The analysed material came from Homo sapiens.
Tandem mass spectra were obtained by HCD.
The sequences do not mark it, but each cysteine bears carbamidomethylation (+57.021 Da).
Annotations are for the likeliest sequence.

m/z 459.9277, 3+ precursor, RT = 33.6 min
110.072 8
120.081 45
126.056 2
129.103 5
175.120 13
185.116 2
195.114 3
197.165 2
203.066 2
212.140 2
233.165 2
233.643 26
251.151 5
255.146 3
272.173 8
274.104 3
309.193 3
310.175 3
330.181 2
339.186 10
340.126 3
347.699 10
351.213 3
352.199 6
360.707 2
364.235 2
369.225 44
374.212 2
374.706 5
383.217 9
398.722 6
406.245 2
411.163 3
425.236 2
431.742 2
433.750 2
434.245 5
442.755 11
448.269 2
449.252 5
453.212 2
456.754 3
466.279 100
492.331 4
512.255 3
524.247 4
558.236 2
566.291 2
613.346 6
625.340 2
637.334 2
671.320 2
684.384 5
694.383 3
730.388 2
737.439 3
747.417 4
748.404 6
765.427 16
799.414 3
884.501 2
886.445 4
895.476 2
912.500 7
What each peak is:
| m/z | ion |
|---|---|
| 466.279 | y4 |
| 120.081 | immonium F |
| 369.225 | y3 |
| 233.643 | y4++ |
| 765.427 | b7 |
| 175.120 | y1 |
| 339.186 | b6-NH3++ |
| 347.699 | b6++ |
| 383.217 | b7++ |
| 272.173 | y2 |
| 110.072 | immonium H |
| 912.500 | b8 |
| 613.346 | y5 |
| 748.404 | b7-NH3 |
| 352.199 | y3-NH3 |
| 684.384 | y6 |
| 449.252 | y4-NH3 |
| 374.706 | b7-NH3++ |
| 251.151 | int. LH |
| 747.417 | b7-H2O |
| 886.445 | y8 |
| 492.331 | b4 |
| 255.146 | y2-NH3 |
| 351.213 | y3-H2O |
| 456.754 | b8++ |
| 340.126 | int. HSD |
| 694.383 | b6 |
| 799.414 | y7 |
| 411.163 | int. HSDA |
| 512.255 | y9++ |
| 274.104 | int. SDA |
| 195.114 | int. PP |
| 364.235 | int. LLH |
| 203.066 | int. SD |
| 884.501 | a8 |
| 453.212 | int. LHSD |
| 895.476 | b8-NH3 |
| 625.340 | y11++ |
| 185.116 | y3++ |
| 448.269 | y4-H2O |
| 374.212 | b7-H2O++ |
Possible sequences:
#1 KLLHSDAFPPPR, confident, 99%
Theoretical neutral mass: 1376.7565 Da
Mass error: +3.5 ppm
Explained intensity: 85%
Cleavages seen: 10 of 11
Protein: Ketohexokinase (KHK, P50053)
Residues: 238-249
Organism: Homo sapiens